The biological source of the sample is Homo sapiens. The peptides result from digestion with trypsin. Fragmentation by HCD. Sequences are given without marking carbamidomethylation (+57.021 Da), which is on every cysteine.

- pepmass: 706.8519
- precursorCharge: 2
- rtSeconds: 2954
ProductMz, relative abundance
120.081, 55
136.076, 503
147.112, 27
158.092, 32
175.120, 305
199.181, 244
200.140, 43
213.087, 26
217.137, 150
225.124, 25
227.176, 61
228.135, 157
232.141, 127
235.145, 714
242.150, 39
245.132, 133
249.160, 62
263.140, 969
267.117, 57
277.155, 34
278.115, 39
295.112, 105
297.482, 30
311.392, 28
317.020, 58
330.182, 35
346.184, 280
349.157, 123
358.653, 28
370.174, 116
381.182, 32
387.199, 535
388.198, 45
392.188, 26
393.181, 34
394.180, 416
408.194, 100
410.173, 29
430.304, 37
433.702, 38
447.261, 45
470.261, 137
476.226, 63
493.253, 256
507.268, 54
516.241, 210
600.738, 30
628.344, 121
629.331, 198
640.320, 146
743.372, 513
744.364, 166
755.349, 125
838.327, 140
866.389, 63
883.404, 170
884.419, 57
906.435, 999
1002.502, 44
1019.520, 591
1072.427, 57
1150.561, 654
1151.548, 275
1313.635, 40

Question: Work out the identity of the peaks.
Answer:
- immonium Y, 136.08
- y1-NH3, 158.09
- y1, 175.12
- int. NL-CO, 200.14
- int. PD, 213.09
- int. NL, 228.14
- a2, 235.15
- b2-H2O, 245.13
- int. LY-CO, 249.16
- b2, 263.14
- int. YM-CO, 267.12
- int. LY, 277.16
- int. YN, 278.12
- int. YM, 295.11
- y3-NH3, 370.17
- y3, 387.20
- b3, 394.18
- int. YML, 408.19
- b4, 507.27
- y4, 516.24
- y5, 629.33
- y6, 743.37
- y7, 906.44
- y8-NH3, 1002.50
- y8, 1019.52
- y9, 1150.56
- y10, 1313.64

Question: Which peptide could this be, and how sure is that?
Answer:
1. VYMLYNLQ(+0.98)PDR	probable